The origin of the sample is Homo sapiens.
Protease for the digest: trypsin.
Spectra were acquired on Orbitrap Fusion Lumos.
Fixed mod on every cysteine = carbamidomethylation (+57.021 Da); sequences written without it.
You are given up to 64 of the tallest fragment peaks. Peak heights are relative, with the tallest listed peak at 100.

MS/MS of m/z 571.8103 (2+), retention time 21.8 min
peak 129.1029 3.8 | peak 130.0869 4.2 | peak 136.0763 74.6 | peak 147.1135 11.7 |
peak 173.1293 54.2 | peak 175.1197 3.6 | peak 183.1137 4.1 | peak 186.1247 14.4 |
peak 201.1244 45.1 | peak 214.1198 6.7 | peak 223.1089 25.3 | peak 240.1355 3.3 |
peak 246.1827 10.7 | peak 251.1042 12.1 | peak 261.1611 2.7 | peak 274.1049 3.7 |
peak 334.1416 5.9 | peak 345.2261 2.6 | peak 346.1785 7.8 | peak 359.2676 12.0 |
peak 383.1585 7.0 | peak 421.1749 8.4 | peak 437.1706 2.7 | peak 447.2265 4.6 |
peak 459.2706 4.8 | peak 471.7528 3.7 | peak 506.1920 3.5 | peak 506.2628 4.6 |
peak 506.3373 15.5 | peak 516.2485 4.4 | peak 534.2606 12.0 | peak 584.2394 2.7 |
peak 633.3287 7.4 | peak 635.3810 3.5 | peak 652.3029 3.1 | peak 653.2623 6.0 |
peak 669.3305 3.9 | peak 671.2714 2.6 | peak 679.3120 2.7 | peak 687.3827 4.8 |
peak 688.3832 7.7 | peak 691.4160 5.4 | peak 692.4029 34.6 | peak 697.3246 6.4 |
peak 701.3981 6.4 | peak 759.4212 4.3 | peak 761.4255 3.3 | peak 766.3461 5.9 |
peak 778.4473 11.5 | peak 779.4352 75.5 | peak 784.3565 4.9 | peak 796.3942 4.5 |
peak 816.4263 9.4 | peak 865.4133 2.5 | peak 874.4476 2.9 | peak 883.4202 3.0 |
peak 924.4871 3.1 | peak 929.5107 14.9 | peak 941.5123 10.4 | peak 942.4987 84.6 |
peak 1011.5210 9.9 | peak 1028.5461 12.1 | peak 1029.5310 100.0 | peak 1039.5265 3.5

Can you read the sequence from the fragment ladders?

With m/z 571.8103 and charge 2+, the precursor has a neutral mass of 1141.606 Da.

y series, reading in from the C-terminus, initial value water plus a proton (19.018):
y1 147.1135: +128.0957 = K
y2 246.1827: +99.0692 = V
y3 359.2676: +113.0849 = L/I
y4 506.3373: +147.0697 = F
y5 635.3810: +129.0437 = a gap consistent with E
y6 692.4029: +57.0219 = G
y7 779.4352: +87.0323 = S
y8 942.4987: +163.0635 = Y
y9 1029.5310: +87.0323 = S
Intact peptide (MH+) less the final y ion: 113.08 = L/I

b series, read from the N-terminus, starting from a proton (1.007):
b2 201.1244: +200.1171 = possibly L/I + S, or T + V (order not shown)
b 784.3565: +583.2321 = a gap of unknown composition
From the last b ion to the whole peptide (MH+, less water): 340.25 = a gap of unknown composition

That gives LSYSG<129.0437>FLVK; these steps do not settle the rest. Any L could be I.

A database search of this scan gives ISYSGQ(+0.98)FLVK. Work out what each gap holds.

Q(+0.98) weighs 129.043, for the gap of 129.0437.
Peptide mass: 1141.602 Da (calculated).

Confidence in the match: confident, 99%
Peak annotations: y1+ at 147.1135, y2+ at 246.1827, y3+ at 359.2676, y4+ at 506.3373, y5+ at 635.3810, y6+ at 692.4029, y7+ at 779.4352, y8+ at 942.4987, y8++ at 471.7528, y9+ at 1029.5310, b2+ at 201.1244, b7+ at 784.3565, y1-H2O+ at 129.1029, y1-NH3+ at 130.0869, y7-H2O+ at 761.4255, y8-H2O+ at 924.4871, y9-H2O+ at 1011.5210, y9-H2O++ at 506.2628, b2-H2O+ at 183.1137, b3-H2O+ at 346.1785, b7-H2O+ at 766.3461, a2+ at 173.1293, int. SY-CO at 223.1089, int. SY at 251.1042, int. FL at 261.1611, int. SGQ(+0.98) at 274.1049, int. GQ(+0.98)F at 334.1416, int. SGQ(+0.98)F at 421.1749, int. YSGQ(+0.98) at 437.1706, int. GQ(+0.98)FL at 447.2265, Y immonium at 136.0763